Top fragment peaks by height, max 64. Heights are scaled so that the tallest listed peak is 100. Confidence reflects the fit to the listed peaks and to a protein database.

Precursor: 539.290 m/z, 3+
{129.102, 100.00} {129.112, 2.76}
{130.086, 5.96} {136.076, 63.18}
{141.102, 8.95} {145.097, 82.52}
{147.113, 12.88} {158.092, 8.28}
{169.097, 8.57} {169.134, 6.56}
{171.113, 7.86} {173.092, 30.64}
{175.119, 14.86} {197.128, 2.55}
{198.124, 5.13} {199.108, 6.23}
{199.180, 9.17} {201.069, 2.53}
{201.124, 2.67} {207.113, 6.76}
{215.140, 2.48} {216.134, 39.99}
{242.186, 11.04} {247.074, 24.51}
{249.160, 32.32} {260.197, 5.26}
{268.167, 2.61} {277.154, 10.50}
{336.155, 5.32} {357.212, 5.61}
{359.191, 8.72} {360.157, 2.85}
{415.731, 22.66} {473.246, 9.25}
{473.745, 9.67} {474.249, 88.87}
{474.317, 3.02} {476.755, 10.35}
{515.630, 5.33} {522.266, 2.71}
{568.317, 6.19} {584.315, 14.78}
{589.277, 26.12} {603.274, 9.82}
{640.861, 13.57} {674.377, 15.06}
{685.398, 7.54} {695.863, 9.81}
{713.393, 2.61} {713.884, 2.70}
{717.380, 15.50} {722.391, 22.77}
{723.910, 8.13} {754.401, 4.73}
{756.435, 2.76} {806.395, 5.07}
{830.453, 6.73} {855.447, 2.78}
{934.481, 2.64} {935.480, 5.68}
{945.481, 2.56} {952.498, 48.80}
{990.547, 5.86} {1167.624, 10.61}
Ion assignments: 129.10 [y(1)-H2O], 145.10 [a(2)], 136.08 [imm. Y], 952.50 [y(8)], 173.09 [b(2)], 722.39 [y(12)²⁺], 584.32 [y(10)²⁺], 640.86 [y(11)²⁺], 147.11 [y(1)], 242.19 [y(2)-H2O], 1167.62 [y(10)], 476.76 [y(8)²⁺], 568.32 [y(5)], 130.09 [y(1)-NH3], 935.48 [y(8)-NH3], 336.16 [b(3)], 260.20 [y(2)], 754.40 [y(6)], 855.45 [y(7)], 713.88 [y(12)-NH3²⁺], 934.48 [y(8)-H2O], 713.39 [y(12)-H2O²⁺]
Peptide: TAYISKPTWGNHLK
ID confidence: 99%
Modified residues: none | Theoretical neutral mass: 1614.8518 Da | Explained intensity: 49% | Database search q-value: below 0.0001 | Protein's organism: Nematostella vectensis | Neutral mass: 1614.848 Da | Residues the ladder does not order: T1-A2, S5-K6, G10-H12
Likely interfering peptide: MDLKDPAMR, 2+, precursor 538.77. Ions: 175.12 [y(1)], 247.07 [b(2)], 360.16 [b(3)], 474.25 [y(4)], 589.28 [y(5)], 830.45 [y(7)], 945.48 [y(8)]

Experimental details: Derived from Nematostella vectensis. The digesting enzyme was trypsin. MS2 spectra: HCD, acquired on Q Exactive.